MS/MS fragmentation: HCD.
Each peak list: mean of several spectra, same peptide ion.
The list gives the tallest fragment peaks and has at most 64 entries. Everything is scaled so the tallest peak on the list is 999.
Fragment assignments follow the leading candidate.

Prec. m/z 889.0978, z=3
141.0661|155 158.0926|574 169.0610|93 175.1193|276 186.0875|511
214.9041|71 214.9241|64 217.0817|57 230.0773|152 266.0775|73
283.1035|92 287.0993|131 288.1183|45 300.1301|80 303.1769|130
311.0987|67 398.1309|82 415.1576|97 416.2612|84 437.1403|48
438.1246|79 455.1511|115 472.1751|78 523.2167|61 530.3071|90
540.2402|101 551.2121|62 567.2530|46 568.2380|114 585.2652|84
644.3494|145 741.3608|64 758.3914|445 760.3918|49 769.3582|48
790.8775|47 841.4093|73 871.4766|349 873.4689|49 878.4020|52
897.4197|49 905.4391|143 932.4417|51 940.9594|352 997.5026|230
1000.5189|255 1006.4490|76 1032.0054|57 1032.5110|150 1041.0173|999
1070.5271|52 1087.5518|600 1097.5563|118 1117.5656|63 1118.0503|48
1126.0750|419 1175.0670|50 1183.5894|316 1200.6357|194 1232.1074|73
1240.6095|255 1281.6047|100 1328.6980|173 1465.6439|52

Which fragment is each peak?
{"y1": 175.1193, "y2": 303.1769, "y3": 416.2612, "y4": 530.3071, "y5": 644.3494, "y6": 758.3914, "y7": 871.4766, "y8": 1000.5189, "y9": 1087.5518, "y10": 1200.6357, "y12": 1328.6980, "y14^2": 790.8775, "y15^2": 841.4093, "y16^2": 905.4391, "y17^2": 940.9594, "y18^2": 997.5026, "y19^2": 1041.0173, "y20^2": 1097.5563, "y21^2": 1126.0750, "y22^2": 1183.5894, "y23^2": 1240.6095, "b2": 186.0875, "b3": 300.1301, "b4": 415.1576, "b5": 472.1751, "b6": 585.2652, "b15": 1465.6439, "y6-NH3": 741.3608, "y9-NH3": 1070.5271, "y17-NH3^2": 932.4417, "y19-H2O^2": 1032.0054, "y19-NH3^2": 1032.5110, "y21-NH3^2": 1117.5656, "y22-NH3^2": 1175.0670, "y23-NH3^2": 1232.1074, "b2-NH3": 169.0610, "b3-NH3": 283.1035, "b4-NH3": 398.1309, "b5-NH3": 455.1511, "b6-H2O": 567.2530, "b6-NH3": 568.2380, "a2": 158.0926, "SE internal": 217.0817, "ND internal": 230.0773, "NDG internal": 287.0993, "y21-NH3^2 isotope": 1118.0503}

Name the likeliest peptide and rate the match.
NANDGISLAQTTEGALSEINNNLQR with a sodium ion in place of a proton (+21.982 Da) (unlocalised)
Match confidence: 0.99